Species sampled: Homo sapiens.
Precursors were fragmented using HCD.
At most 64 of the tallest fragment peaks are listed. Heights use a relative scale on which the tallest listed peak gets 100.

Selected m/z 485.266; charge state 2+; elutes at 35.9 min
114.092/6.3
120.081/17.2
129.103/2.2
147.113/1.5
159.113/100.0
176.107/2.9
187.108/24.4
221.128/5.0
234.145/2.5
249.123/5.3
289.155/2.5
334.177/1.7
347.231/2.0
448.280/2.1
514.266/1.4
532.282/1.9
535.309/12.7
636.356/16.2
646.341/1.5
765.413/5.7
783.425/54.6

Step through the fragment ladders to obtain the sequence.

Precursor record: m/z 485.266 | charge 2+ | neutral mass 968.517 Da.

y series, C-terminal residue first, counted from water plus a proton (19.018):
y1 147.113: +128.095 = K
y2 234.145: +87.032 = S
y3 347.231: +113.086 = L/I
y4 448.280: +101.049 = T
y5 535.309: +87.029 = S
y6 636.356: +101.047 = T
y7 783.425: +147.069 = F
From the final y ion to the whole peptide (MH+): 186.10 = a gap consistent with S + V

The b-ion series, read from the N-terminus, with a start of 1.007 (one proton):
b2 187.108: +186.101 = a gap consistent with S + V
b3 334.177: +147.069 = F

Reading, N- to C-terminus: [186.101 Da]FTSTLSK (unresolved stretches are given as masses). Any L could be I.

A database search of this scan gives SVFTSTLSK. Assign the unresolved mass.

- SV: calculated 186.100, observed 186.101
Its calculated mass is 968.518 Da, and the precursor gives 968.517.

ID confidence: 99%
Annotated peaks: 147.113: y1, 234.145: y2, 347.231: y3, 448.280: y4, 535.309: y5, 636.356: y6, 783.425: y7, 187.108: b2, 334.177: b3, 129.103: y1-H2O, 765.413: y7-H2O, 159.113: a2, 221.128: internal-FT-CO, 249.123: internal-FT, 120.081: imm(F)